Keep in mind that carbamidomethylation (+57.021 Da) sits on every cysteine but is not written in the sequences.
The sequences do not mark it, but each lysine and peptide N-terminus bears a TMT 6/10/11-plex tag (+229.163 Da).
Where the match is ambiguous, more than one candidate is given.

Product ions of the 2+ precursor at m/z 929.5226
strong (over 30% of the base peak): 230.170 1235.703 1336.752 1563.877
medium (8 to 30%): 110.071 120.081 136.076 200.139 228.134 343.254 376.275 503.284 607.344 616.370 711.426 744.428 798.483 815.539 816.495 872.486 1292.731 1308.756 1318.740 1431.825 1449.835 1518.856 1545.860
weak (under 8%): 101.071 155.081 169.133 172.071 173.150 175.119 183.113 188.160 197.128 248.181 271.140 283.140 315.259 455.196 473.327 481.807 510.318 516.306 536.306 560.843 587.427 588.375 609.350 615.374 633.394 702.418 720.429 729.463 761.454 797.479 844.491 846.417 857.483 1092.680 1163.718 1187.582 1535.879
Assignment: KVEFGTDTLNIY
Confidence: 99%
Monoisotopic mass: 1857.0290 Da
Matched intensity: 59%
Cleavages seen: 7 of 11
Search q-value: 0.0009
Taxon: Homo sapiens
Observed mass: 1857.031 Da
Order not shown by the fragments: V2-E3, F4-T6, I11-Y12
Fragment matches: 587.43 b1, 815.54 b3, 560.84 b6(2+), 1235.70 b7, 1336.75 b8, 1449.84 b9, 1563.88 b10, 609.35 b7-H2O(2+), 1318.74 b8-H2O, 1431.83 b9-H2O, 1545.86 b10-H2O, 1308.76 a8, 1535.88 a10, 200.14 int LN-CO, 228.13 int LN, 120.08 F immonium, 136.08 Y immonium, 230.17 tag ion

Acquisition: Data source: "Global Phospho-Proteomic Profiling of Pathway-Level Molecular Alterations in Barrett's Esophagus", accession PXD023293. The sample is from Homo sapiens. The sample: material: esophageal biopsy; multiplexed: Barrett's esophagus, paired adjacent normal and non-Barrett's control biopsies. Protease used: trypsin. The measurements were made on Q Exactive HF-X. Peaks come from MaxQuant's processed lists, in which most multiply charged fragments are given as 1+.